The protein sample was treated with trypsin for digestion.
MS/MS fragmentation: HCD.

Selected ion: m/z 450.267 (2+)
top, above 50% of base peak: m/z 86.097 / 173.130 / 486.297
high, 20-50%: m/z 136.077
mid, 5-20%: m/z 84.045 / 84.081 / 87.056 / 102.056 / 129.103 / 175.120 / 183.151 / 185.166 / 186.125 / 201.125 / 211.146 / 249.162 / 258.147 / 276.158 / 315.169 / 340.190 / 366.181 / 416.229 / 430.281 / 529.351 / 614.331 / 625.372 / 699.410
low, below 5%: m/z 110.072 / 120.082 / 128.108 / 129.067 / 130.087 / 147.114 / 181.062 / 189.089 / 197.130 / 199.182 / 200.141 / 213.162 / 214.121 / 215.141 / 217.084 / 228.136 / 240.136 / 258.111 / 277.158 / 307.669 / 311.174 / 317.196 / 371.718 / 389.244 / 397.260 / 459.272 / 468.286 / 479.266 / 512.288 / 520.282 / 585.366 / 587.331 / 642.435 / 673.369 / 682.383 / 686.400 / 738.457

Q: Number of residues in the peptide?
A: It contains 8 residues.

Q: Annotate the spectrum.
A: 147.114 -> y1, 276.158 -> y2, 389.244 -> y3, 486.297 -> y4, 585.366 -> y5, 699.410 -> y6, 201.125 -> b2, 315.169 -> b3, 129.103 -> y1-H2O, 130.087 -> y1-NH3, 258.147 -> y2-H2O, 468.286 -> y4-H2O, 682.383 -> y6-NH3, 173.130 -> a2, 183.151 -> int PI-CO, 186.125 -> int NV-CO, 197.130 -> int VP, 200.141 -> int IN-CO, 211.146 -> int PI, 214.121 -> int NV, 228.136 -> int IN, 311.174 -> int NVP, 340.190 -> int PIE, 84.045 -> immonium E-H2O, 84.081 -> immonium K-NH3, 86.097 -> immonium L/I, 87.056 -> immonium N, 102.056 -> immonium E

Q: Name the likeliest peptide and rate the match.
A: SINVPIEK (high)

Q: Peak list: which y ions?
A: y1, y2, y3, y4, y5 and y6.

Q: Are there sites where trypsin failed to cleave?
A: No site was missed.

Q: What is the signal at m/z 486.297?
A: Peak m/z 486.297 -> y4: the last 4 residues (PIEK), charge 1+.

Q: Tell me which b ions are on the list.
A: b2 and b3.